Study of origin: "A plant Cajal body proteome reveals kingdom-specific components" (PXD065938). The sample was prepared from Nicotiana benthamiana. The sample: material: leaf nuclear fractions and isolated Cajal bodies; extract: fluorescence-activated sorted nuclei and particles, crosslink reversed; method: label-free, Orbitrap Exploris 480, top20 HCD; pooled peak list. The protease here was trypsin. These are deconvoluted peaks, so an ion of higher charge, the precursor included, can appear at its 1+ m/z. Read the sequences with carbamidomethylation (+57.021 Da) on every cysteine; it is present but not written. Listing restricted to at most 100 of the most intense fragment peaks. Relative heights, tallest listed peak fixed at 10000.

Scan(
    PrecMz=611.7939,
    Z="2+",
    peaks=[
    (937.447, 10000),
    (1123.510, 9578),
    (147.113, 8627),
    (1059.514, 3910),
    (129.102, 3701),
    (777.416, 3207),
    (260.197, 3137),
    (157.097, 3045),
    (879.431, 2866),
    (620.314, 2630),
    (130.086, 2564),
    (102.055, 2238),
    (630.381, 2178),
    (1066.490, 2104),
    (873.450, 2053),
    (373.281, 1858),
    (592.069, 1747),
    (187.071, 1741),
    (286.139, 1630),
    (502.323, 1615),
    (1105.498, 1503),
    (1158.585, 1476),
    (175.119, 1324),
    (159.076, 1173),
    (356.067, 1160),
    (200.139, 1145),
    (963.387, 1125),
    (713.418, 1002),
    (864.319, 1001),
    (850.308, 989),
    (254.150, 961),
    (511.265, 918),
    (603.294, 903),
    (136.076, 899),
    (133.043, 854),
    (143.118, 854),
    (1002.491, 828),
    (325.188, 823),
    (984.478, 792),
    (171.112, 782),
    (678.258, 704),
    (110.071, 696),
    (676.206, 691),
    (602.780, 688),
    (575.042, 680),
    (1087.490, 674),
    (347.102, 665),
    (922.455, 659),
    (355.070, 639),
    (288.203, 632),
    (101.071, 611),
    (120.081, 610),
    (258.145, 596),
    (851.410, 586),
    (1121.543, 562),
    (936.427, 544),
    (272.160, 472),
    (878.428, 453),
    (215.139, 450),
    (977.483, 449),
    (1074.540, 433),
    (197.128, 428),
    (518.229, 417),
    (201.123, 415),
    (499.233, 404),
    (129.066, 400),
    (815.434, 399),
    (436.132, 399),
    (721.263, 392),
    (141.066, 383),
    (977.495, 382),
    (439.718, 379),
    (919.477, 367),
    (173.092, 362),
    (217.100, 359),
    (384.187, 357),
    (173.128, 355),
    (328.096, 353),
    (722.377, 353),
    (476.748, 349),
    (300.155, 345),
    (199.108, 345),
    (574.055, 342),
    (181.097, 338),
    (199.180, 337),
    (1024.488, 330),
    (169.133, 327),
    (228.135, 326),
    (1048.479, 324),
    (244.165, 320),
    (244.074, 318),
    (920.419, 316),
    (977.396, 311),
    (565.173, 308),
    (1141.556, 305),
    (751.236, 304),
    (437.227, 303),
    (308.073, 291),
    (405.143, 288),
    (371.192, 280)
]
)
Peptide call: VGECM(ox)QELIK, probability 0.99
Calculated mass: 1221.5733 Da
Mass error: -0.1 ppm
Backbone bonds with an ion: 9 of 9
Precursor neutral mass: 1221.573 Da
Stretches of unproven order: none
Peak identities: y7 (937.45) | y9 (1123.51) | y1 (147.11) | y9-CH4SO (1059.51) | a2 (129.10) | y6 (777.42) | y2 (260.20) | b2 (157.10) | y1-NH3 (130.09) | imm(E) (102.06) | y5 (630.38) | y8 (1066.49) | y7-CH4SO (873.45) | y3 (373.28) | internal GE (187.07) | b3 (286.14) | y4 (502.32) | y9-H2O (1105.50) | internal GE-CO (159.08) | b8 (963.39) | y6-CH4SO (713.42) | b7 (850.31) | imm(C(cam)) (133.04) | y8-CH4SO (1002.49) | internal GEC (347.10) | imm(Q) (101.07) | a3 (258.15) | internal M(ox)QEL (518.23) | internal CM(ox)Q (436.13) | b6 (721.26) | y8-H2O (1048.48) | y7-NH3 (920.42) | internal ECM(ox)Q (565.17) | internal CM(ox) (308.07) | internal M(ox)QE (405.14) | internal QEL (371.19)